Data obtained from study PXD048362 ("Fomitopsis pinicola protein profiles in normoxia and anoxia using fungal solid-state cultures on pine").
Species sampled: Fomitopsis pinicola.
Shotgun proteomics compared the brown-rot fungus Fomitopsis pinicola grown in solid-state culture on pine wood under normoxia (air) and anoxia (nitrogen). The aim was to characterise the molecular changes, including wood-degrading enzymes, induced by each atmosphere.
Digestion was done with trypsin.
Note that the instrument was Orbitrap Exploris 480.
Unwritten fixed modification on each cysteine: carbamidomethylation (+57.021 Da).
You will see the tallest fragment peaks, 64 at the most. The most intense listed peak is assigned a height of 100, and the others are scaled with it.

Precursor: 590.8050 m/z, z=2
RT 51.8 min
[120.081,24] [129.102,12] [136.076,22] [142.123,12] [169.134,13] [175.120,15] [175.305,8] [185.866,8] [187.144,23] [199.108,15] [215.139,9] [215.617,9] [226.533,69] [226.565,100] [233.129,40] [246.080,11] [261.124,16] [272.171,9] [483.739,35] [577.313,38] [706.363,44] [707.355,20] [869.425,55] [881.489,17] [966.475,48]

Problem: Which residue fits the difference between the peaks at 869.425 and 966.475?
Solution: The residue matching the gap of 97.050 is proline (P), residue mass 97.053.

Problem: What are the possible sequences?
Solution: {"LTPYEGMTLR": "99%"}

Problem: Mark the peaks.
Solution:
| m/z | ion |
|---|---|
| 136.076 | imm. Y |
| 175.120 | y1 |
| 187.144 | a2 |
| 199.108 | TP internal |
| 215.139 | b2 |
| 233.129 | PY-CO internal |
| 261.124 | PY internal |
| 483.739 | y8++ |
| 577.313 | y5 |
| 706.363 | y6 |
| 869.425 | y7 |
| 966.475 | y8 |

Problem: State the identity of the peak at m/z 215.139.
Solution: The identity of the m/z 215.139 peak is b2: the first 2 residues (LT), charge 1+.